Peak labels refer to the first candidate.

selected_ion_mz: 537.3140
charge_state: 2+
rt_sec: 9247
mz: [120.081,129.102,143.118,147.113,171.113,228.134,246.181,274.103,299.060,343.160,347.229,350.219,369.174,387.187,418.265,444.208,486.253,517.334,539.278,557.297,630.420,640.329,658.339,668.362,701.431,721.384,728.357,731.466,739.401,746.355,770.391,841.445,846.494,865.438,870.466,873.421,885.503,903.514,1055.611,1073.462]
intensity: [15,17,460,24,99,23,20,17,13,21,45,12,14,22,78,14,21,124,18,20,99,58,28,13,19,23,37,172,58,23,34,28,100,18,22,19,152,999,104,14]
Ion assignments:
903.51 y9
143.12 a2
731.47 y7
885.50 y9-H2O
517.33 y5
846.49 y8
630.42 y6
171.11 b2
418.27 y4
347.23 y3
147.11 y1
228.13 b3
387.19 internal-IGDT
343.16 b4
246.18 y2
557.30 b6
539.28 b6-H2O
274.10 internal-GDT
129.10 y1-H2O
444.21 b5
Assignment: GIGDTIVATVK (prob. 99%)
Modifications: none
Molecular formula: C47H84N12O16
Theoretical neutral mass: 1072.6128 Da
Mass error: +0.6 ppm
Matched intensity: 81%
Backbone bonds with an ion: 9 of 10
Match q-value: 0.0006
Species: Schaalia odontolytica
Termini: one end was not made by the enzyme
Order taken from the database: G1-I2

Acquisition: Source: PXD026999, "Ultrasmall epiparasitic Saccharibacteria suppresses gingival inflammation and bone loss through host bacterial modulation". The sample was taken from Schaalia odontolytica. Recorded for this sample: material: cell wall; medium: brain heart infusion (BHI) broth; time: 24 h growth; extract: mutanolysin-released cell wall proteins. For digestion, trypsin was used. Mass spectrometer: Orbitrap Fusion.